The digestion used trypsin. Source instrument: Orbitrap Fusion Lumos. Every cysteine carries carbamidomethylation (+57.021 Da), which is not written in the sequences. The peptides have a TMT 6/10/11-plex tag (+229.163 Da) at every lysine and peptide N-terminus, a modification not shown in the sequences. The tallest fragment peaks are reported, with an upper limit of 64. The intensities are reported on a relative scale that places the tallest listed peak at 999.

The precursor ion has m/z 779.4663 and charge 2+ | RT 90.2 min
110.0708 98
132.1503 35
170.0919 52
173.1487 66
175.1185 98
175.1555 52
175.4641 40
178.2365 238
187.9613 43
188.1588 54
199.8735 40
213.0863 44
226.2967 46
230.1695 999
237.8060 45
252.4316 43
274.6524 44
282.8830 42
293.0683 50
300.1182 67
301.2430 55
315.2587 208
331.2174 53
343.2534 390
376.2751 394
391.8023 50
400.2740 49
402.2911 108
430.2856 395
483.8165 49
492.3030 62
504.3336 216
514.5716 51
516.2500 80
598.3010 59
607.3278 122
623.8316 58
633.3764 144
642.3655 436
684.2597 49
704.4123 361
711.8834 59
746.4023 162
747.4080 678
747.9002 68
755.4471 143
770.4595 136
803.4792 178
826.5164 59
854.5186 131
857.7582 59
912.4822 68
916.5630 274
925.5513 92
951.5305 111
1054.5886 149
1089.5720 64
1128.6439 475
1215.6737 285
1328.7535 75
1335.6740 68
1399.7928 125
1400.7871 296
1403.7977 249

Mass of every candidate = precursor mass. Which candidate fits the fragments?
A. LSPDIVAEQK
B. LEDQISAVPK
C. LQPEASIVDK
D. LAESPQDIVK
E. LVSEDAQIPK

Choice A, LSPDIVAEQK. Totals of matched b and y ions: 15 for A, 3 for B, 3 for C, 3 for D and 3 for E.

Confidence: very high
Ions assigned: 213.0863 [int PD], 230.1695 [tag ion], 300.1182 [int SPD], 315.2587 [a1], 343.2534 [b1], 376.2751 [y1], 402.2911 [a2], 430.2856 [b2], 504.3336 [y2], 633.3764 [y3], 642.3655 [b4], 704.4123 [y4], 755.4471 [b5], 770.4595 [prec-H2O++], 803.4792 [y5], 826.5164 [a6], 854.5186 [b6], 916.5630 [y6], 925.5513 [b7], 1054.5886 [b8], 1128.6439 [y8], 1215.6737 [y9]